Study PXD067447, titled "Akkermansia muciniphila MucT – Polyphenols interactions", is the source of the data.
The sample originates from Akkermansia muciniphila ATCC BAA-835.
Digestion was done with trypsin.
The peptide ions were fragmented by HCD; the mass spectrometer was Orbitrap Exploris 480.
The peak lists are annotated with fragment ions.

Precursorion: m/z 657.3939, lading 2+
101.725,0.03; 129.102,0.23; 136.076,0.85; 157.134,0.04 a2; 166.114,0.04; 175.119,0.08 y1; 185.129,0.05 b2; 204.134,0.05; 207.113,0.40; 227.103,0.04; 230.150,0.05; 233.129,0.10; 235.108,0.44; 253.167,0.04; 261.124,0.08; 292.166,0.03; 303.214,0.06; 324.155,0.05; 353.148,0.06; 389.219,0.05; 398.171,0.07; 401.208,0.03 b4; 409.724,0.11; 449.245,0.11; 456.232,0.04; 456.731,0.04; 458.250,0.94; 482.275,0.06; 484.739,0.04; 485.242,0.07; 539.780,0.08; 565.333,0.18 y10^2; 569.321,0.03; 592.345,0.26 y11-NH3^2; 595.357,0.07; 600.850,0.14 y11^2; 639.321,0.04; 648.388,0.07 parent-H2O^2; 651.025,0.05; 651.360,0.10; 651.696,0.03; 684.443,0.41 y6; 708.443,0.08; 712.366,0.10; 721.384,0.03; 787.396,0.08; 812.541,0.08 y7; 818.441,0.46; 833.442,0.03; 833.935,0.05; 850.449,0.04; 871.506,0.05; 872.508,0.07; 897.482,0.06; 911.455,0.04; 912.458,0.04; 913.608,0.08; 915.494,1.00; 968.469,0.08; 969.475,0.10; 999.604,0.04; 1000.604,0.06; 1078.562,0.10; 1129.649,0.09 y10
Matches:
#1 IASETKPLVISR, 0.99
PTMs: none
Explained intensity: 17%
Cleavages seen: 6 of 11
Taxon: Akkermansia muciniphila
Order not shown by the fragments: S3-E4, P7-S11
Likely co-fragmented peptide: LRPDLIYKGPMNHEKR, 3+, precursor 656.36. Ions: 303.214 (y2), 482.275 (b4), 595.357 (b5), 708.443 (b6), 871.506 (b7), 911.455 (y7), 968.469 (y8), 999.604 (b8)